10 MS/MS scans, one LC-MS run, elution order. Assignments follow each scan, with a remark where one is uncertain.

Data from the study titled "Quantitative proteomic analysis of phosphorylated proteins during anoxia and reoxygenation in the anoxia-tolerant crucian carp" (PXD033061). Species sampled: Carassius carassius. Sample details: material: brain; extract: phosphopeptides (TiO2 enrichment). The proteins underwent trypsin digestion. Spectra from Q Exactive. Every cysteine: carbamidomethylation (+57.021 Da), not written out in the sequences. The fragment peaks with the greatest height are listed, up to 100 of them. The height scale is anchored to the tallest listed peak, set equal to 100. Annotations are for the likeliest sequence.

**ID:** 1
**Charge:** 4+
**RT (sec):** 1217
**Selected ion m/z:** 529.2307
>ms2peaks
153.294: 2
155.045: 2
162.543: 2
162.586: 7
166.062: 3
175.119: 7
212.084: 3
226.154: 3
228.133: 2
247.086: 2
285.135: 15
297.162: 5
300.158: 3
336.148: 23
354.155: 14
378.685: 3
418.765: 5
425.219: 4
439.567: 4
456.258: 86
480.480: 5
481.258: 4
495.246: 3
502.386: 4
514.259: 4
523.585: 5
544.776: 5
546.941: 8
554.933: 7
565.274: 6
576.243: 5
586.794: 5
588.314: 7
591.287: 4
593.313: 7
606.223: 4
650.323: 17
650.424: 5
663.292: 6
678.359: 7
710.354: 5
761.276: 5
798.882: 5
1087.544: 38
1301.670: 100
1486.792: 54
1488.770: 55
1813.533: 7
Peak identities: nothing assigned
First choice: not identified
Precursor neutral mass: 2112.894 Da

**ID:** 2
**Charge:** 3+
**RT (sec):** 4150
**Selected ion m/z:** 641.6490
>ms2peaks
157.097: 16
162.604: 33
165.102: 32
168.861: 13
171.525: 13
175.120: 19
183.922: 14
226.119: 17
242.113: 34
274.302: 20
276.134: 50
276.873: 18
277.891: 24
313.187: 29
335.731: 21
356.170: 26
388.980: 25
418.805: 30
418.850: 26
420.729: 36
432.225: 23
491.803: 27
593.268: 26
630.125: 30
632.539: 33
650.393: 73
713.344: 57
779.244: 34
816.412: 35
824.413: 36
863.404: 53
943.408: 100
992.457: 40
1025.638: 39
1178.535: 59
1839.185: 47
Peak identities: 863.404 y7, 992.457 y8, 1178.535 y10, 276.134 b2, 824.413 b14^2
First choice: FQIQDISVETEDNKEK
Confidence: fairly confident, 90%
Elemental formula: C82H131N21O32
Precursor error: -0.9 ppm
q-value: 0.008
Precursor neutral mass: 1921.925 Da

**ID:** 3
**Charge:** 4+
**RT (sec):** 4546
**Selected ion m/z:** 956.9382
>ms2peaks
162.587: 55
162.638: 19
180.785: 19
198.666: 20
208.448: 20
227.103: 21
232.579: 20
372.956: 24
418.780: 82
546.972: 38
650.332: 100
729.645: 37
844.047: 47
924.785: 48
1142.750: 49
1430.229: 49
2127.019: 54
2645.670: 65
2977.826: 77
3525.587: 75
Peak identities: nothing assigned
First choice: none found
Precursor neutral mass: 3823.724 Da

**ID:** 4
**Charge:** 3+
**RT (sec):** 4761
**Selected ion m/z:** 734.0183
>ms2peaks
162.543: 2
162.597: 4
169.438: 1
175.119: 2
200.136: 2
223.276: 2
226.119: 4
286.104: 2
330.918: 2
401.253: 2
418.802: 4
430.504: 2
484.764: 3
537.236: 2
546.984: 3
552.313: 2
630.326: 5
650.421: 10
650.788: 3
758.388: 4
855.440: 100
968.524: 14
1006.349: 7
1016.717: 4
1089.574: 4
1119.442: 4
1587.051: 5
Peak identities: nothing assigned
First choice: not identified
Precursor neutral mass: 2199.033 Da

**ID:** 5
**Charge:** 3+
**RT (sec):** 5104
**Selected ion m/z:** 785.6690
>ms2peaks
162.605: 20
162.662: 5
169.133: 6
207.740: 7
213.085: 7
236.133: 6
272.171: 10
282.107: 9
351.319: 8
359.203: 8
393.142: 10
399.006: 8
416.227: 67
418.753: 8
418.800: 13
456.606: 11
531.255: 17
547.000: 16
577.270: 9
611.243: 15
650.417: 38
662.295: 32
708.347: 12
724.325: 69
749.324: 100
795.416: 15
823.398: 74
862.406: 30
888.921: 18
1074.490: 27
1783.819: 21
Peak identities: 272.171 y2, 359.203 y3, 416.227 y4, 531.255 y5, 662.295 y6, 749.324 y7, 862.406 y8, 1074.490 y10, 611.243 b6, 724.325 b7, 823.398 b8
First choice: TDHGAEIVYQS(ph)PDISMDGSPR
Confidence: confident, 98%
Elemental formula: C95H148N27O39PS
Precursor error: -1.5 ppm
Precursor neutral mass: 2353.985 Da

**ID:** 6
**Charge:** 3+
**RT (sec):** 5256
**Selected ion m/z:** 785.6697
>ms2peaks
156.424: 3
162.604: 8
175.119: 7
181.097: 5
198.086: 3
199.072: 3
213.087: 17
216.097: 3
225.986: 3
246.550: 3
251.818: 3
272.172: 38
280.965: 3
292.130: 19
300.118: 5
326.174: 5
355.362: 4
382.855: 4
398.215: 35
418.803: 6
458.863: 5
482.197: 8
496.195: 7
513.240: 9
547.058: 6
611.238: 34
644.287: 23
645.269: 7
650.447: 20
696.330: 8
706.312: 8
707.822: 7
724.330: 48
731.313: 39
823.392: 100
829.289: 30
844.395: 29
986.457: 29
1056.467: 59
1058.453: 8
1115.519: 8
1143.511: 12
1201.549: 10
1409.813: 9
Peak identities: 175.119 y1, 272.172 y2, 496.195 y4, 829.289 y7, 482.197 b5, 611.238 b6, 724.330 b7, 823.392 b8, 986.457 b9, 1201.549 b11, 398.215 y4-H3PO4, 513.240 y5-H3PO4, 644.287 y6-H3PO4, 731.313 y7-H3PO4, 844.395 y8-H3PO4, 1056.467 y10-H3PO4, 1143.511 y11-H3PO4, 199.072 b2-H2O, 706.312 b7-H2O, 696.330 a7, 198.086 int(QS-H2O), 213.087 int(PD), 216.097 int(QS), 292.130 int(YQ), 300.118 int(SPD), 326.174 int(PDI)
First choice: TDHGAEIVYQSPDISMDGS(ph)PR
Confidence: confident, 99%
Elemental formula: C95H148N27O39PS
Precursor error: -0.6 ppm
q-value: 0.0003
Precursor neutral mass: 2353.987 Da

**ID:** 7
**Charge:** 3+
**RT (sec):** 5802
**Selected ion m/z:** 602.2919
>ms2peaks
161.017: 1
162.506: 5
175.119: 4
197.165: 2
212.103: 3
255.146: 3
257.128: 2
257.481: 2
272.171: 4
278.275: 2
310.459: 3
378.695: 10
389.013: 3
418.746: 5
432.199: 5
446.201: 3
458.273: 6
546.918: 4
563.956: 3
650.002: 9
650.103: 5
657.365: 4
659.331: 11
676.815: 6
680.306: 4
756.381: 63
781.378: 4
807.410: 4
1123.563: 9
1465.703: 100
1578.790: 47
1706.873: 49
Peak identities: nothing assigned
First choice: unidentified
Precursor neutral mass: 1803.854 Da

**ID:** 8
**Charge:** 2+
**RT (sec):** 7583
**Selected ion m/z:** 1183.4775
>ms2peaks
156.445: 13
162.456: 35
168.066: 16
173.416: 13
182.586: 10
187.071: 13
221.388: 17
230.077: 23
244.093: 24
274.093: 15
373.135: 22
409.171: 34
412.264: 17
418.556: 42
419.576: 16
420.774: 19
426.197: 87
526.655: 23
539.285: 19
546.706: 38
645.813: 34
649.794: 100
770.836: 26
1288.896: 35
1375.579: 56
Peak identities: nothing assigned
First choice: no reliable match
Precursor neutral mass: 2364.940 Da

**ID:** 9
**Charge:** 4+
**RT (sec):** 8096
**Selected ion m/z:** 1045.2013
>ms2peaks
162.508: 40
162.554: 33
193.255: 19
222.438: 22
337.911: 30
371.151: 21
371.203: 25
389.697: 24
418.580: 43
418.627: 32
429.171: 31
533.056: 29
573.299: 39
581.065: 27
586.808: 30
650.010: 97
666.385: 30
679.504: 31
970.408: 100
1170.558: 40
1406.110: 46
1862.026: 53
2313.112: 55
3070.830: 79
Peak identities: nothing assigned
First choice: unassigned
Precursor neutral mass: 4176.776 Da

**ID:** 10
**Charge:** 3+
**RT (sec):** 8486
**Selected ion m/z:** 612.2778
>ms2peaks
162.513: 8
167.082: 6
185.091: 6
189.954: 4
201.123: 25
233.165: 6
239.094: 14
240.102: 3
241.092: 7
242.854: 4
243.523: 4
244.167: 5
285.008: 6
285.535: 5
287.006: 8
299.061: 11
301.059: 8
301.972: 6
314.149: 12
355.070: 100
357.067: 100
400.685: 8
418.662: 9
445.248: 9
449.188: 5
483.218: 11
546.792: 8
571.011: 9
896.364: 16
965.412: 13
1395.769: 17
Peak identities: nothing assigned
First choice: none found
Precursor neutral mass: 1833.812 Da